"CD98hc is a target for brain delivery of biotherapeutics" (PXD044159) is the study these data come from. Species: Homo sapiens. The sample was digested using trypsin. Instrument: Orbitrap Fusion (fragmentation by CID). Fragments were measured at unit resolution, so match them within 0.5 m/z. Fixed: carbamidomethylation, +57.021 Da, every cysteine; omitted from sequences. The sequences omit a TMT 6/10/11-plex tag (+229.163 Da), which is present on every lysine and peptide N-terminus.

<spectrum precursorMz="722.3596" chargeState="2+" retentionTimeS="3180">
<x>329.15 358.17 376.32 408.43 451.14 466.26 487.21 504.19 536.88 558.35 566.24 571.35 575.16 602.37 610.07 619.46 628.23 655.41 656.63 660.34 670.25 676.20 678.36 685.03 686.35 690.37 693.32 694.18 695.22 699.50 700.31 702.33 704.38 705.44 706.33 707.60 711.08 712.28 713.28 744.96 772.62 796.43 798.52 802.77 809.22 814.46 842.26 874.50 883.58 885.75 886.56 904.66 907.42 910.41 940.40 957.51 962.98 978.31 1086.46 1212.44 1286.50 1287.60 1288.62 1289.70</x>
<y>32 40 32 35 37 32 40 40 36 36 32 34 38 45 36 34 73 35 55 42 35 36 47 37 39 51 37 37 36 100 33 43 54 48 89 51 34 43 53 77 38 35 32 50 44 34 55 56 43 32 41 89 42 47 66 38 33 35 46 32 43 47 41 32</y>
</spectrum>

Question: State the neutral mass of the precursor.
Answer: (m/z − 1.00728) × 2 = 1442.705 Da.

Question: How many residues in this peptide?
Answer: 9 residues long.

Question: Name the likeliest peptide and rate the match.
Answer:
1. QEAYWAQYR	90%

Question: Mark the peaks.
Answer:
358.17,b(1)
466.26,y(3)
487.21,b(2)
558.35,b(3)
713.28,precursor-H2O++
886.56,y(6)
907.42,b(5)
957.51,y(7)
1086.46,y(8)

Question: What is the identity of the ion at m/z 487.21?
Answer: m/z 487.21 = b(2); the first 2 residues (QE), charge 1+.

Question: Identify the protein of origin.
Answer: Calcium homeostasis modulator protein 2 (CALHM2, Q9HA72), residues 216 to 224.

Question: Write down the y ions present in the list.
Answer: y3, y6, y7 and y8.

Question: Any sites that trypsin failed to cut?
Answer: It has none.